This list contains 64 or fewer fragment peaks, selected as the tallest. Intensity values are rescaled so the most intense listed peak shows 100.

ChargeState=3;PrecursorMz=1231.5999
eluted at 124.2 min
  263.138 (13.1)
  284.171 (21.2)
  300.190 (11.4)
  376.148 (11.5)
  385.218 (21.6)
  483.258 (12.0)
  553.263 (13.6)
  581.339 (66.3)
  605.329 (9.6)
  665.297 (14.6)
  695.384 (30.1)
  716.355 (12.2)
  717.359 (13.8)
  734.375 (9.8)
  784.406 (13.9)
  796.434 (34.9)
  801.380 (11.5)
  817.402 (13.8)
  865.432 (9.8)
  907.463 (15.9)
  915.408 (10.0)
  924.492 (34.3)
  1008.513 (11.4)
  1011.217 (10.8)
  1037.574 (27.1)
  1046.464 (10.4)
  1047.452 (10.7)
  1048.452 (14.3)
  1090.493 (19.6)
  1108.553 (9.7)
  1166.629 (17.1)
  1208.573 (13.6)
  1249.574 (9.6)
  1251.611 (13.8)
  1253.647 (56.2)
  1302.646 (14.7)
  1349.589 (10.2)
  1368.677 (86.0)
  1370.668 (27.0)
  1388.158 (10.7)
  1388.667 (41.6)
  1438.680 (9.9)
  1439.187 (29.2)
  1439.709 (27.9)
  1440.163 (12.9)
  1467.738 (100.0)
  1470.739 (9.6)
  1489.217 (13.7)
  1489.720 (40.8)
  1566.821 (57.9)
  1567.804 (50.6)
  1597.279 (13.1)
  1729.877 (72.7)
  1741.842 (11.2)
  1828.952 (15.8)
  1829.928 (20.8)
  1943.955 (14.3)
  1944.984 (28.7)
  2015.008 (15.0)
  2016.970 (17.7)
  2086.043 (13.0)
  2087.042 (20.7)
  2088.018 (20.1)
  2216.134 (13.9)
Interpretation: LVSSNSQTTGDTSSLEAADVYVVDSEIQTNPVTHK 0.99
Elemental formula: C155H250N42O62; Theoretical neutral mass: 3691.7701 Da; Error: +2.1 ppm; Bonds covered: 23 of 34; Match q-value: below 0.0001
Matched peaks: 284.171 [y2] | 385.218 [y3] | 581.339 [y5] | 695.384 [y6] | 796.434 [y7] | 924.492 [y8] | 1037.574 [y9] | 1166.629 [y10] | 1253.647 [y11] | 1368.677 [y12] | 1467.738 [y13] | 734.375 [y13²⁺] | 1566.821 [y14] | 1729.877 [y15] | 865.432 [y15²⁺] | 1828.952 [y16] | 1943.955 [y17] | 2015.008 [y18] | 2086.043 [y19] | 1251.611 [y23²⁺] | 1388.158 [y26²⁺] | 1438.680 [y27²⁺] | 1489.217 [y28²⁺] | 300.190 [b3] | 716.355 [b7] | 817.402 [b8] | 1090.493 [b11] | 907.463 [y8-NH3] | 483.258 [b5-H2O] | 263.138 [VY internal] | 376.148 [SSNS internal] | 1439.187 [y27²⁺ 13C] | 1489.720 [y28²⁺ 13C] | 2087.042 [y19 13C]

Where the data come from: The origin of the sample is Arabidopsis thaliana. Conditions of this sample: material: seedlings; time: 8 days growth, 6 h biotin labelling; medium: liquid medium; extract: streptavidin-purified biotinylated proteins, on-bead trypsin digest. The digestion used trypsin. MS instrument: Q Exactive Plus.